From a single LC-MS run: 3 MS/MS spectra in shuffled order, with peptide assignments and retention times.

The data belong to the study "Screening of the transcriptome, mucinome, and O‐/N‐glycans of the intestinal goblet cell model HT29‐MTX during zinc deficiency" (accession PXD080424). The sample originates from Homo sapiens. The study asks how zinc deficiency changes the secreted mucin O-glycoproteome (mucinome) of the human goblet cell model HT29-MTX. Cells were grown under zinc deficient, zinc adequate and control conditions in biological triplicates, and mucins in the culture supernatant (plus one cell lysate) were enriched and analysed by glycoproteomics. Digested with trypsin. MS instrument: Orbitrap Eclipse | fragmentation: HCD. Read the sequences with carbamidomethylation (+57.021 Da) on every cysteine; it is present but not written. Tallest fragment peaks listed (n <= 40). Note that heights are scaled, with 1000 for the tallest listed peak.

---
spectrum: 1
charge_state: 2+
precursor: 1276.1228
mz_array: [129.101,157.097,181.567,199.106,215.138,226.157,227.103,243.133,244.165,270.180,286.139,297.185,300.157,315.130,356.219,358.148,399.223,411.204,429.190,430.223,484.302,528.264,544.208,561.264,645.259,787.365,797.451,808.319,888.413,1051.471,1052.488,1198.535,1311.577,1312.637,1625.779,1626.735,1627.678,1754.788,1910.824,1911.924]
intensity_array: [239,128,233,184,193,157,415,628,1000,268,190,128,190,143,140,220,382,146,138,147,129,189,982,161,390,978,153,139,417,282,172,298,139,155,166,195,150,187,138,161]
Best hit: GVLELEGVEGQELFYTPEMADPK
Match confidence: near certain
Explained peaks: y2 (244.165) | y4 (430.223) | y5 (561.264) | y7 (787.365) | y8 (888.413) | y9 (1051.471) | y10 (1198.535) | y15 (1754.788) | b2 (157.097) | b3 (270.180) | b4 (399.223) | b8 (797.451) | a2 (129.101) | int TP (199.106) | int LE-28 (215.138) | int PE (227.103) | int LE (243.133) | int EGV (286.139) | int LEG (300.157) | int EGQ (315.130) | int LEL (356.219) | int PEMAD (544.208)
Elution time: 76.1 minutes

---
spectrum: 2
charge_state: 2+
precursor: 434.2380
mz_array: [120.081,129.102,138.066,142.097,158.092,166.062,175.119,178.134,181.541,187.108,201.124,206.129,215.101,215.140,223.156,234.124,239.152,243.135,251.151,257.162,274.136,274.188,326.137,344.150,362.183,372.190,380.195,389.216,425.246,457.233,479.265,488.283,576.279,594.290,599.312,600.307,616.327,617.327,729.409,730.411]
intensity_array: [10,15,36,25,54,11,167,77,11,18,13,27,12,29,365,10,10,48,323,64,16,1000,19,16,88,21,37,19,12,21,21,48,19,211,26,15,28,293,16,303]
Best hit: HIDLDVR
Match confidence: near certain
Explained peaks: y1 (175.119) | y2 (274.188) | y3 (389.216) | y5 (617.327) | y6 (730.411) | b2 (251.151) | b4 (479.265) | b5 (594.290) | y1-17 (158.092) | y2-17 (257.162) | y3-17 (372.190) | y5-18 (599.312) | b5-18 (576.279) | a2 (223.156) | int DV-28 (187.108) | int DV (215.101) | int IDLD (457.233)
Elution time: 29.8 minutes

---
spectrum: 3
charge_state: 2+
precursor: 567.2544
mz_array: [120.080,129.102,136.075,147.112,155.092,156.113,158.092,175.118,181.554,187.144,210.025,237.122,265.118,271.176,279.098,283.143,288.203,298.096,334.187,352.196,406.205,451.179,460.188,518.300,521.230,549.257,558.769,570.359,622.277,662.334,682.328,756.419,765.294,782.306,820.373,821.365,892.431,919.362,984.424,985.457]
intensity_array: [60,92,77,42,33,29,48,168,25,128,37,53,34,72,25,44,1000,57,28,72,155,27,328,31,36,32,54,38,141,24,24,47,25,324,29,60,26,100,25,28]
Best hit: TLHCTDGSSR
Match confidence: near certain
Explained peaks: y1 (175.118) | y4 (406.205) | y5 (521.230) | y6 (622.277) | y7 (782.306) | y8 (919.362) | y8^2 (460.188) | b3 (352.196) | y1-17 (158.092) | y8-18^2 (451.179) | b3-18 (334.187) | a2 (187.144) | int HC (298.096)
Elution time: 23.8 minutes